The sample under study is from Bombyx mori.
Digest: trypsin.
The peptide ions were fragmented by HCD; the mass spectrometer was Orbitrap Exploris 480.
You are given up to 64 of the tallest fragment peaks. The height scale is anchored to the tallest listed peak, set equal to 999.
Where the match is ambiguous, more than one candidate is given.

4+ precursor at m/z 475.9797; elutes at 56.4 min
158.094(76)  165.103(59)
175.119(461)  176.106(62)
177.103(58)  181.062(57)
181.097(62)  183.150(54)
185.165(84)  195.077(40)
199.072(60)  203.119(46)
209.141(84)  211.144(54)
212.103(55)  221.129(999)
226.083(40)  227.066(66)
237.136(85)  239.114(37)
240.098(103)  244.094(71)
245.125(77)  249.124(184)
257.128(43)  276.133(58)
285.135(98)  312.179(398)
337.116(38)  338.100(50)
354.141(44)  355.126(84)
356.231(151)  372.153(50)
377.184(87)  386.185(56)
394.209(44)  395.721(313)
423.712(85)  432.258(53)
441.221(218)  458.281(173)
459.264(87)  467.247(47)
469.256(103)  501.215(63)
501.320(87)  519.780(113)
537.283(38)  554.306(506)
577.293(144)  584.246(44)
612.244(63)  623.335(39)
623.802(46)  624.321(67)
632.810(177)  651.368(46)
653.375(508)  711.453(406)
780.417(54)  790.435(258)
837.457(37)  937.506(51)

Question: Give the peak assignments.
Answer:
  175.12 y1
  312.18 y2
  441.22 y3
  554.31 y4
  653.38 y5
  790.44 y6
  395.72 y6(2+)
  937.51 y7
  469.26 y7(2+)
  519.78 y8(2+)
  577.29 y9(2+)
  249.12 b2
  377.18 b3
  158.09 y1-NH3
  537.28 y4-NH3
  632.81 y10-NH3(2+)
  221.13 a2
  209.14 int(HV-CO)
  237.14 int(HV)
  244.09 int(QD)
  276.13 int(FQ)
  285.14 int(FH)
  372.15 int(QQD)
  386.19 int(TFH)
  501.22 int(DTFH)

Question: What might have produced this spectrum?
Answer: {"TFQQDQDTFHVIEHR": "99%"}

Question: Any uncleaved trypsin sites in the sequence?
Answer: Missed sites: 0.

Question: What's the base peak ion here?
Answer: m/z 221.129 is labelled a2, which refers to the first 2 residues (TF), charge 1+, minus CO.